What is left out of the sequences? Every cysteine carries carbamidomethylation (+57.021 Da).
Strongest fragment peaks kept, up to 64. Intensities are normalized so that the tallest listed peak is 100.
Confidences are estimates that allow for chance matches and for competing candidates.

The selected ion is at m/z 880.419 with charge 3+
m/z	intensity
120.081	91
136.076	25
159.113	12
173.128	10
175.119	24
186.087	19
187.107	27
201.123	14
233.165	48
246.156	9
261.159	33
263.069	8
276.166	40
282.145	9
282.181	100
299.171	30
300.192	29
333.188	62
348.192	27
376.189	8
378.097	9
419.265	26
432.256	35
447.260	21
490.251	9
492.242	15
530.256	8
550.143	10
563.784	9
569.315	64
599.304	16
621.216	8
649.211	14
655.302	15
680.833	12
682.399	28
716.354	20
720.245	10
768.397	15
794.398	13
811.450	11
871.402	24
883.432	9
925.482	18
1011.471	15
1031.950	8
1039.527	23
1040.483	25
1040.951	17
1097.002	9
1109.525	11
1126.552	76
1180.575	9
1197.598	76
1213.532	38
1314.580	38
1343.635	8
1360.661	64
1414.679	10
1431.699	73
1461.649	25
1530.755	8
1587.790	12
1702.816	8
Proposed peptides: {"VSLFIDDM[Oxidation]DGVAYASNNEIHVSAR": 0.99}
PTMs: oxidation on M8
Molecular formula: C113H175N31O40S
Peaks accounted for:
120.081	91	imm(F)
136.076	25	imm(Y)
159.113	12	a2
173.128	10	internal SL-CO
175.119	24	y1
186.087	19	none
187.107	27	b2
201.123	14	internal SL
233.165	48	internal LF-CO
246.156	9	y2
261.159	33	internal LF
263.069	8	internal DM[Oxidation]
276.166	40	none
282.145	9	none
282.181	100	b3-H2O
299.171	30	none
300.192	29	b3
333.188	62	y3
348.192	27	internal SLF
376.189	8	internal FID
378.097	9	internal DDM[Oxidation]
419.265	26	a4
432.256	35	y4
447.260	21	b4
490.251	9	none
492.242	15	none
530.256	8	none
550.143	10	none
563.784	9	y10 2+
569.315	64	y5
599.304	16	y11 2+
621.216	8	none
649.211	14	none
655.302	15	none
680.833	12	y12 2+
682.399	28	y6
716.354	20	y13 2+
720.245	10	none
768.397	15	none
794.398	13	y15 2+
811.450	11	y7
871.402	24	none
883.432	9	none
925.482	18	y8
1011.471	15	none
1031.950	8	y19-NH3 2+
1039.527	23	y9
1040.483	25	none
1040.951	17	none
1097.002	9	y20 2+
1109.525	11	y10-NH3
1126.552	76	y10
1180.575	9	y11-NH3
1197.598	76	y11
1213.532	38	none
1314.580	38	none
1343.635	8	y12-NH3
1360.661	64	y12
1414.679	10	y13-NH3
1431.699	73	y13
1461.649	25	none
1530.755	8	y14
1587.790	12	y15
1702.816	8	y16

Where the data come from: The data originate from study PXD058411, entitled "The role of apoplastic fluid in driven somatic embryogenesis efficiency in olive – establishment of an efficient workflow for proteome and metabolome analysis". Sample source (organism): Olea europaea subsp. europaea. Sample details: strain: cultivar Galega vulgar, embryogenic line; material: conditioned culture medium (secretome). Proteins were cut into peptides with trypsin. The spectra were recorded on Orbitrap Exploris 240.